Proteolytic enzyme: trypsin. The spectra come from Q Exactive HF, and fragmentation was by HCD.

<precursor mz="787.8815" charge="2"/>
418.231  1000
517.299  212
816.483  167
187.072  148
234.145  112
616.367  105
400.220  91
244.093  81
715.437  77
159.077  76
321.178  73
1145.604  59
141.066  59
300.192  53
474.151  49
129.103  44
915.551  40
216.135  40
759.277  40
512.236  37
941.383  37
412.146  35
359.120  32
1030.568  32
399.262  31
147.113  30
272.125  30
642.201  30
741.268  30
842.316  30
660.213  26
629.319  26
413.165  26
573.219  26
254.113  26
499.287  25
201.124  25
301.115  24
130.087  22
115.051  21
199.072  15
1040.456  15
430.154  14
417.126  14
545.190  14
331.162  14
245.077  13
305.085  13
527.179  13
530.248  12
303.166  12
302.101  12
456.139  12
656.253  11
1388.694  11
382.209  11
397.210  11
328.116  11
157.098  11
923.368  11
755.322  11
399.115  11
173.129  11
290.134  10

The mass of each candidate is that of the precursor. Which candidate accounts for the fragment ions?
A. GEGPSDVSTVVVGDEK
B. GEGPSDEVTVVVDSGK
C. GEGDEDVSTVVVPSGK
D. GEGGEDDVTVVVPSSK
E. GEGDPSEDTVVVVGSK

Option D. Matched b and y ions per candidate: 4 for A, 4 for B, 5 for C, 18 for D and 6 for E.

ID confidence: near certain, 99%
Fragment annotation: 418.231 [y4], 517.299 [y5], 816.483 [y8], 187.072 [b2], 234.145 [y2], 616.367 [y6], 400.220 [y4-H2O], 244.093 [b3], 715.437 [y7], 159.077 [a2], 321.178 [y3], 1145.604 [y11], 300.192 [internal VTV], 129.103 [y1-H2O], 915.551 [y9], 216.135 [y2-H2O], 759.277 [b8], 941.383 [b10-H2O], 412.146 [b5-H2O], 359.120 [internal GGED], 399.262 [internal VTVV], 147.113 [y1], 272.125 [internal PSS], 642.201 [b7-H2O], 741.268 [b8-H2O], 842.316 [b9-H2O], 660.213 [b7], 629.319 [y12-NH3^2], 254.113 [internal PSS-H2O], 499.287 [y5-H2O], 201.124 [internal VT], 301.115 [b4], 130.087 [y1-NH3], 115.051 [internal GG], 1040.456 [b11-H2O], 430.154 [b5], 417.126 [internal GEDD], 545.190 [b6], 245.077 [internal ED], 527.179 [b6-H2O], 303.166 [y3-H2O], 302.101 [internal GED], 1388.694 [y14], 173.129 [internal VT-CO]